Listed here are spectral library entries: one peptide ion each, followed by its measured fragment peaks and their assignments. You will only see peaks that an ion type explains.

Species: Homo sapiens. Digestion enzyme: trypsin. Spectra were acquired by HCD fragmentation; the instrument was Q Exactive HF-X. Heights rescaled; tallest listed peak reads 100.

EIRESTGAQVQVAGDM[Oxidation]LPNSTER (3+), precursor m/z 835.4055
175.119 (17) "y1"; 200.138 (15) "int. QV-CO"; 228.133 (36) "int. QV"; 320.089 (12) "int. GDM[Oxidation]"
352.169 (14) "y6++"; 391.126 (8) "int. AGDM[Oxidation]"; 413.704 (11) "b8-H2O++"; 477.736 (8) "b9-H2O++"
486.740 (35) "b9++"; 527.264 (8) "b10-H2O++"; 536.276 (26) "b10++"; 600.298 (13) "b11++"
649.833 (11) "b12++"; 703.335 (100) "y6"; 716.351 (7) "b6"; 755.354 (8) "b7-H2O"
773.373 (10) "b7"; 816.418 (26) "y7"; 826.391 (8) "b8-H2O"; 844.411 (24) "b8"
963.447 (11) "y8"; 972.472 (61) "b9"; 1071.529 (45) "b10"; 1078.475 (13) "y9"
1135.501 (50) "y10"; 1142.540 (22) "y11-CH4SO"; 1199.596 (23) "b11"; 1206.537 (55) "y11"
1241.597 (10) "y12-CH4SO"; 1298.645 (9) "b12"; 1305.600 (18) "y12"; 1369.677 (11) "b13"
Assignment confidence: secure, 99%